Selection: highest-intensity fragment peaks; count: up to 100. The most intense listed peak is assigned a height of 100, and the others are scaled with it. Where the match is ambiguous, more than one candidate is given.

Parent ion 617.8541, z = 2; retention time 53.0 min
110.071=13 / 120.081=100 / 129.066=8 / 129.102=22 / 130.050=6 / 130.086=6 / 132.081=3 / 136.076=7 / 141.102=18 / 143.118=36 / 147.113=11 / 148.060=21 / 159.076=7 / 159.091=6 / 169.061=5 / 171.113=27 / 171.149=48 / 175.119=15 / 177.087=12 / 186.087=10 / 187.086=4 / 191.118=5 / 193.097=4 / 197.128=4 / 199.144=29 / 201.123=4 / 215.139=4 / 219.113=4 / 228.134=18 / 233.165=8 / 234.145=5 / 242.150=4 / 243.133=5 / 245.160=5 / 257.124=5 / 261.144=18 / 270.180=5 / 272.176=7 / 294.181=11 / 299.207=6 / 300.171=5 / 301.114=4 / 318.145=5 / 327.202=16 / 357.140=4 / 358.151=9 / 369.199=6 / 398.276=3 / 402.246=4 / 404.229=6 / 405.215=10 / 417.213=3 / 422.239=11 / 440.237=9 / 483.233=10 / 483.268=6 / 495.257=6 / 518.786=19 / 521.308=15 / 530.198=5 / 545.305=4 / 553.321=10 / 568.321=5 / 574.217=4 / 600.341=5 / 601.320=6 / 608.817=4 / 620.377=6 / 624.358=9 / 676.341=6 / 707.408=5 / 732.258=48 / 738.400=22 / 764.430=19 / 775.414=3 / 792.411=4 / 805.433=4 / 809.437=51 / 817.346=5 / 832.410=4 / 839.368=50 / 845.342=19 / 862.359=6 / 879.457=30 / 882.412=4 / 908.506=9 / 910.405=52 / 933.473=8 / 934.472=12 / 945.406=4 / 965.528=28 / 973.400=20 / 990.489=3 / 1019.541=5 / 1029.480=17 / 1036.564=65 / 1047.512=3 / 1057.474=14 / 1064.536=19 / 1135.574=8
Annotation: [(175.119, "y1"), (369.199, "y2"), (440.237, "y3"), (553.321, "y4"), (624.358, "y5"), (738.400, "y6"), (809.437, "y7"), (908.506, "y8"), (965.528, "y9"), (483.268, "y9^2+"), (1036.564, "y10"), (518.786, "y10^2+"), (568.321, "y11^2+"), (199.144, "b2"), (270.180, "b3"), (327.202, "b4"), (792.411, "y7-17"), (1019.541, "y10-17"), (171.149, "a2"), (299.207, "a4"), (228.134, "int VAG"), (257.124, "int ANA"), (110.071, "imm. H")]
ID: VVAGVANALAH[+57.0215]R
Posterior probability: 0.90
Formula: C53H91N19O15; Theoretical neutral mass: 1233.6942 Da; Mass error: -0.5 ppm; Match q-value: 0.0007; From protein: Hemoglobin subunit beta (HBB, P02070); Location: 132-143; Precursor neutral mass: 1233.694 Da; Residues whose order the peaks leave open: none

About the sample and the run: Sampled organism(s): Bos taurus. Recorded for this sample: material: rod outer segment membranes. The protein sample was treated with trypsin for digestion. Peptides were fragmented with HCD and the spectra were recorded on Orbitrap Exploris 480.